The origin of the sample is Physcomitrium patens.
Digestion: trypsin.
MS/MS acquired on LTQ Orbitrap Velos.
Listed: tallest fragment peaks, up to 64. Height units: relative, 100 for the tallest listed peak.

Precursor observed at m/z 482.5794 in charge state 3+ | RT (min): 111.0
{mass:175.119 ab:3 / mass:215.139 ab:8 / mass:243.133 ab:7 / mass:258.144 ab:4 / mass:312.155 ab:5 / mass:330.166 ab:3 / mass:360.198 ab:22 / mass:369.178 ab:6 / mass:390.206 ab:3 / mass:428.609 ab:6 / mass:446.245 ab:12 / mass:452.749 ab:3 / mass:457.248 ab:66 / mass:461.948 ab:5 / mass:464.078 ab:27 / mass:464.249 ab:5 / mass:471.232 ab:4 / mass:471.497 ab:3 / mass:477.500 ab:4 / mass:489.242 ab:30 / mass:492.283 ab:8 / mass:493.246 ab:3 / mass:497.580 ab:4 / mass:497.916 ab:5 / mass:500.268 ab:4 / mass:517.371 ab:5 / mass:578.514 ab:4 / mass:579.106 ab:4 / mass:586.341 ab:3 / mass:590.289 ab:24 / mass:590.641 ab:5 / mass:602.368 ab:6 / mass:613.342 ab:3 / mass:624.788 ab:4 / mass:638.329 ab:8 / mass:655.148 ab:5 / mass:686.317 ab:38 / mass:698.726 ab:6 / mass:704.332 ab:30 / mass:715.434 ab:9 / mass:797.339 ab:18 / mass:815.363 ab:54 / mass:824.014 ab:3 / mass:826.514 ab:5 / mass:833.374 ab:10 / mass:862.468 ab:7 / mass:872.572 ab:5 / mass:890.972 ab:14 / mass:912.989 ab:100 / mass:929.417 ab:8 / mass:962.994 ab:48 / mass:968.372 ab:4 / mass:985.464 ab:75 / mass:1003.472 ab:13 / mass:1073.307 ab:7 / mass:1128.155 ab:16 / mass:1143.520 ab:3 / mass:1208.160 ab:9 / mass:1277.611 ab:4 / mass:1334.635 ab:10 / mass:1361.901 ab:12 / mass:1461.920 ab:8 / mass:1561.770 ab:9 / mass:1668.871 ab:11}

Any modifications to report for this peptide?
The answer is no.

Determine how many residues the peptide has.
Its length is 13 residues.

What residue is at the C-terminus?
Arginine, i.e. R.

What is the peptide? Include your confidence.
LESIGLENTEANR
Match probability: 99%

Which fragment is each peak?
m/z 175.119: y1 +R
m/z 360.198: y3 +AN
m/z 489.242: y4 +E
m/z 590.289: y5 +T
m/z 704.332: y6 +N
m/z 833.374: y7 +E
m/z 1003.472: y9 +GL
m/z 243.133: b2 +LE
m/z 330.166: b3 +S
m/z 500.268: b5 +IG
m/z 471.232: y4-H2O
m/z 686.317: y6-H2O
m/z 815.363: y7-H2O
m/z 985.464: y9-H2O
m/z 312.155: b3-H2O
m/z 215.139: a2
m/z 258.144: internal-SIG

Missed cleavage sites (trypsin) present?
None were missed.